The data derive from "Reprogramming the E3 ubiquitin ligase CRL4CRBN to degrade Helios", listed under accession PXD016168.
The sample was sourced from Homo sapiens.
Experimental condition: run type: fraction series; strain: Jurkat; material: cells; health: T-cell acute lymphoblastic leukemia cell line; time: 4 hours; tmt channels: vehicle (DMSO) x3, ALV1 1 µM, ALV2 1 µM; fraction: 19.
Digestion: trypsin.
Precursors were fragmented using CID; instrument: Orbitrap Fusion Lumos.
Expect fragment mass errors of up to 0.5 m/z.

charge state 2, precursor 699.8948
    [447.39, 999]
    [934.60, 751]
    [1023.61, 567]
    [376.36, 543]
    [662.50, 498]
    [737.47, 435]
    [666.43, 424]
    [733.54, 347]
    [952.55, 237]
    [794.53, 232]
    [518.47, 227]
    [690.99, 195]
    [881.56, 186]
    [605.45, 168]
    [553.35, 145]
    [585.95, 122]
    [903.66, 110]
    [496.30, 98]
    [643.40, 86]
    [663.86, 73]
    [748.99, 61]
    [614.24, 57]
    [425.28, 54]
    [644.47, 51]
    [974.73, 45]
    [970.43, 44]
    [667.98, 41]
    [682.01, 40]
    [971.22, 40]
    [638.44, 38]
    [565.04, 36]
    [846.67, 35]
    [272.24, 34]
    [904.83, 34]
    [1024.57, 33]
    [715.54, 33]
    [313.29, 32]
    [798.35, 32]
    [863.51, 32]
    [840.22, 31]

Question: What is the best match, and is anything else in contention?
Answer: (ac)-ADPVAGIAGSAAK(tmt) (confident, 99%)

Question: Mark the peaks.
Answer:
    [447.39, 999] y2
    [934.60, 751] b11-H2O
    [1023.61, 567] b12
    [376.36, 543] y1
    [662.50, 498] y5
    [737.47, 435] b8
    [666.43, 424] b7
    [733.54, 347] y6
    [952.55, 237] b11
    [794.53, 232] b9
    [518.47, 227] y3
    [690.99, 195] prec-H2O^2
    [881.56, 186] b10
    [605.45, 168] y4
    [553.35, 145] b6
    [585.95, 122] y11^2
    [903.66, 110] y8
    [496.30, 98] b5
    [643.40, 86] y12^2
    [663.86, 73] ?
    [748.99, 61] ?
    [614.24, 57] ?
    [425.28, 54] b4
    [644.47, 51] ?
    [974.73, 45] y9
    [970.43, 44] ?
    [667.98, 41] ?
    [682.01, 40] ?
    [971.22, 40] ?
    [638.44, 38] a7
    [565.04, 36] ?
    [846.67, 35] y7
    [272.24, 34] ?
    [904.83, 34] y8 13C
    [1024.57, 33] b12 13C
    [715.54, 33] y6-H2O
    [313.29, 32] ?
    [798.35, 32] ?
    [863.51, 32] b10-H2O
    [840.22, 31] ?

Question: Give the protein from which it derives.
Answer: GAS2-like protein 1 (GAS2L1, Q99501), residues 2 to 14.